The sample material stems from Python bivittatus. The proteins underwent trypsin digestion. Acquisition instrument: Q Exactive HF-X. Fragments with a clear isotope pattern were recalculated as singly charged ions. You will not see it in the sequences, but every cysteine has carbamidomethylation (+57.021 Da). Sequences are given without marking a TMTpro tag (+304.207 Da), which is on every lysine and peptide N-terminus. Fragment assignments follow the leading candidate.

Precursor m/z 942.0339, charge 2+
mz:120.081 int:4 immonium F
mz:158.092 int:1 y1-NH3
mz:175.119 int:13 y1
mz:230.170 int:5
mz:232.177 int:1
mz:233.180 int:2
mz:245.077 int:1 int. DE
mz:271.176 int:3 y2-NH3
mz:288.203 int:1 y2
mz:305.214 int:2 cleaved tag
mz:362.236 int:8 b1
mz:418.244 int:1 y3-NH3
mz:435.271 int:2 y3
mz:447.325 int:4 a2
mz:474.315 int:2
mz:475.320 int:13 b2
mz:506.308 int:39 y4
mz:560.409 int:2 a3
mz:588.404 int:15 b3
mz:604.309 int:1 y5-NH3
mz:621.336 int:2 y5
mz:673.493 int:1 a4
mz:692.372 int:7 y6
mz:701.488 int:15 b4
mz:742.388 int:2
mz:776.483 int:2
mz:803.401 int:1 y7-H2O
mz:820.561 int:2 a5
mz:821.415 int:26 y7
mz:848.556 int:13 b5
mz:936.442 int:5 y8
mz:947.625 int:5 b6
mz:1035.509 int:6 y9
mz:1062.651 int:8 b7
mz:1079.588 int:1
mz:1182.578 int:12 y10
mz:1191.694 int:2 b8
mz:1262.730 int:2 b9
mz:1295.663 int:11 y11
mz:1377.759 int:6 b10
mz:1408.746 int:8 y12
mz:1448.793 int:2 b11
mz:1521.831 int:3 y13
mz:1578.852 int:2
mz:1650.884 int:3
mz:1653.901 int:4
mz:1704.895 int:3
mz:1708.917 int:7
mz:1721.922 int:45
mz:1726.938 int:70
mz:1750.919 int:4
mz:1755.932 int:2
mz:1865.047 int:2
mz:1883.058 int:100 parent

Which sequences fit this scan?
GLLLFVDEADAFLR, probability 0.99

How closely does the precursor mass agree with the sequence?
+0.4 ppm, based on a calculated m/z of 942.0335.

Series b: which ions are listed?
b1, b2, b3, b4, b5, b6, b7, b8, b9, b10 and b11.

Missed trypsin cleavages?
No, none.